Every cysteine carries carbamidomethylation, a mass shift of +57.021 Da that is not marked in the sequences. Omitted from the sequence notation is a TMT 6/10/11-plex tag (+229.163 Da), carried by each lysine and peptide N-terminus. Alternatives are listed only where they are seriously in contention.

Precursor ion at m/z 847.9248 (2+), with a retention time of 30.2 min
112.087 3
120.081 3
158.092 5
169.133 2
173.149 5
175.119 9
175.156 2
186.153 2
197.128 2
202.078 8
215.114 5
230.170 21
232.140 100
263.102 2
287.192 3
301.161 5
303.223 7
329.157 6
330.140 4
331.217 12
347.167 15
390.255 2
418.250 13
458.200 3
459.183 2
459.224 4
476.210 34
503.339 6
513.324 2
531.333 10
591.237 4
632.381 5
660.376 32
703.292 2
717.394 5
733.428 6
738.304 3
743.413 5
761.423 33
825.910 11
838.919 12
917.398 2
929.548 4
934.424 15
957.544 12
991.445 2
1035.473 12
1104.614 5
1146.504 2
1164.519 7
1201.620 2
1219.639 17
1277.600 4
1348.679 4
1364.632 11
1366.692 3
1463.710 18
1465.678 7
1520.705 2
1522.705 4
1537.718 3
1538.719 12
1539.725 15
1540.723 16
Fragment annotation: 175.119 is y1 | 232.140 is y2 | 347.167 is y3 | 476.210 is y4 | 591.237 is y5 | 738.304 is y6 | 934.424 is y8 | 1035.473 is y9 | 1164.519 is y10 | 1277.600 is y11 | 1364.632 is y12 | 331.217 is b1 | 418.250 is b2 | 531.333 is b3 | 660.376 is b4 | 761.423 is b5 | 957.544 is b7 | 1104.614 is b8 | 1219.639 is b9 | 1348.679 is b10 | 1463.710 is b11 | 158.092 is y1-NH3 | 215.114 is y2-NH3 | 329.157 is y3-H2O | 330.140 is y3-NH3 | 458.200 is y4-H2O | 459.183 is y4-NH3 | 917.398 is y8-NH3 | 1146.504 is y10-H2O | 513.324 is b3-H2O | 743.413 is b5-H2O | 1201.620 is b9-H2O | 303.223 is a1 | 390.255 is a2 | 503.339 is a3 | 632.381 is a4 | 733.428 is a5 | 929.548 is a7 | 838.919 is precursor-H2O++ | 169.133 is internal PV-CO | 197.128 is internal PV | 263.102 is internal FD | 459.224 is internal PVFD | 703.292 is internal PVFDEN(deam) | 112.087 is Imm-R-NH3 | 120.081 is Imm-F | 230.170 is intact tag
Sequence: TSLETPVFDEN(deam)GR [confident]
Modified residues: deamidation on N11
Chemical formula: C70[13C]4H116N17[15N]O27
Monoisotopic mass: 1693.8362 Da
Error: -0.7 ppm
Intensity explained: 82%
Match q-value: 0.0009
Order taken from the database: P6-V7

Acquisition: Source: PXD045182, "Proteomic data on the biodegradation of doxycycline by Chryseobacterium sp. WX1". The sample analysed here came from Chryseobacterium sp. P567. Sample conditions: strain: WX1; material: cells; time: 24 h; medium: doxycycline degradation medium. The digesting enzyme was trypsin. MS/MS on Orbitrap Exploris 480, fragmentation by HCD.